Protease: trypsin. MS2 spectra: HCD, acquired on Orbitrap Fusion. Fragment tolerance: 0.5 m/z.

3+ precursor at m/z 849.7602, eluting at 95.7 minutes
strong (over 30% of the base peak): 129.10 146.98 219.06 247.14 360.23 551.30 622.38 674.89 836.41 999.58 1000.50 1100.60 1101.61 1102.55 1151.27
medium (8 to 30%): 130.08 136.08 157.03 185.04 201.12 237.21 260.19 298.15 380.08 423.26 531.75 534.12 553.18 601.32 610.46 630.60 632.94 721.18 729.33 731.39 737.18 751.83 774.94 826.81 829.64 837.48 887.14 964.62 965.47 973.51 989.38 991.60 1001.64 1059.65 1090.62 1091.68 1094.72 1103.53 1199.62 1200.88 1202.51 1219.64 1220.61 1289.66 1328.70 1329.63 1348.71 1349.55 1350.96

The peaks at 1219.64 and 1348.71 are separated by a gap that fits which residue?
The distance between the peaks is 129.07, which fits the residue mass of glutamate (E), 129.04.

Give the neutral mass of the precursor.
The neutral mass is 2546.259 Da, from (m/z − 1.00728) × 3.

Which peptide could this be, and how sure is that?
VFLMEKDQVEEVTYDVAQYIK (confidence 0.99)

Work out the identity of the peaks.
{"y1": 146.98, "y2": 260.19, "y3": 423.26, "y4": 551.30, "y5": 622.38, "y7": 836.41, "y8": 999.58, "y9": 1100.60, "y10": 1199.62, "y11": 1328.70, "y12(2+)": 729.33, "y16(2+)": 964.62, "y18(2+)": 1094.72, "y19(2+)": 1151.27, "b2": 247.14, "b3": 360.23, "b8": 991.60, "b9": 1090.62, "b10": 1219.64, "b10(2+)": 610.46, "b11": 1348.71, "b11(2+)": 674.89, "b13(2+)": 774.94, "y1-H2O": 129.10, "b6-NH3": 731.39, "b8-H2O": 973.51, "b10-H2O(2+)": 601.32, "a2": 219.06, "imm. Y": 136.08, "y7 iso1": 837.48, "y8 iso1": 1000.50, "y9 iso1": 1101.61, "b10 iso1": 1220.61, "y11 iso1": 1329.63, "b11 iso1": 1349.55}

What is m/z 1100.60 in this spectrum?
For m/z 1100.60, the assignment is y9: the last 9 residues (TYDVAQYIK), charge 1+.